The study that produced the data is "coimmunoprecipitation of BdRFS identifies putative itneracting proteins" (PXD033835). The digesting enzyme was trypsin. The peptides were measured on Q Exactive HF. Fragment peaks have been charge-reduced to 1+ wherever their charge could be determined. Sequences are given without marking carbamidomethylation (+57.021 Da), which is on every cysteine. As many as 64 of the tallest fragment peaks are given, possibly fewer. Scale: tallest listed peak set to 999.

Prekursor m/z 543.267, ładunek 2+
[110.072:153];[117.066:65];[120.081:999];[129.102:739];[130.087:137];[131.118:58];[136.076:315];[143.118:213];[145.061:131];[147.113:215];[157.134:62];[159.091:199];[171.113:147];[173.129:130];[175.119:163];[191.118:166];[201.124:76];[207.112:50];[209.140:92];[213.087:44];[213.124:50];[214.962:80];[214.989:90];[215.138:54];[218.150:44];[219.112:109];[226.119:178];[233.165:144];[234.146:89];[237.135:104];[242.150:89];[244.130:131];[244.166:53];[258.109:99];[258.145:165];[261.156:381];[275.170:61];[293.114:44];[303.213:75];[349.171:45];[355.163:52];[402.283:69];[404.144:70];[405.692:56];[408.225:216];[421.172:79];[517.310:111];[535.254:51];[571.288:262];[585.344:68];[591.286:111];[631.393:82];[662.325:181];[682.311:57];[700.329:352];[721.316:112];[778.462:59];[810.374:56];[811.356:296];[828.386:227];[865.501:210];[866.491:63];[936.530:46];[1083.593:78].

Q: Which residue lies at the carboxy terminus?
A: Lysine, written K.

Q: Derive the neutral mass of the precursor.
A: Result 1084.519 Da; calc: (m/z − 1.00728) × 2.

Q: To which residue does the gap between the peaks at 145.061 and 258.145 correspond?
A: Spacing 113.084 -> leucine or isoleucine (L/I), residue mass 113.084.

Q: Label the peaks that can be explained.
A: 147.113 = y(1), 261.156 = y(2), 408.225 = y(3), 571.288 = y(4), 700.329 = y(5), 828.386 = y(6), 145.061 = b(2), 258.145 = b(3), 129.102 = y(1)-H2O, 130.087 = y(1)-NH3, 244.130 = y(2)-NH3, 810.374 = y(6)-H2O, 811.356 = y(6)-NH3, 405.692 = y(6)-H2O(2+), 117.066 = a(2), 143.118 = internal GL-CO, 171.113 = internal GL, 242.150 = internal LQ, 258.109 = internal QE, 293.114 = internal EY, 421.172 = internal QEY, 120.081 = Imm-F, 136.076 = Imm-Y

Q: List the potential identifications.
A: SGLQEYFNK, almost certain, 99%

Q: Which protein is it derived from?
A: Aconitate hydratase (LOC100838918, A0A0Q3F6L1), residues 576 to 584.

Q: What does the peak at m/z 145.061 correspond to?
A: Peak m/z 145.061 -> b(2): the first 2 residues (SG), charge 1+.

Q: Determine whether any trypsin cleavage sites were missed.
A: Missed sites: 0.

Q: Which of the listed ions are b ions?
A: b2 and b3.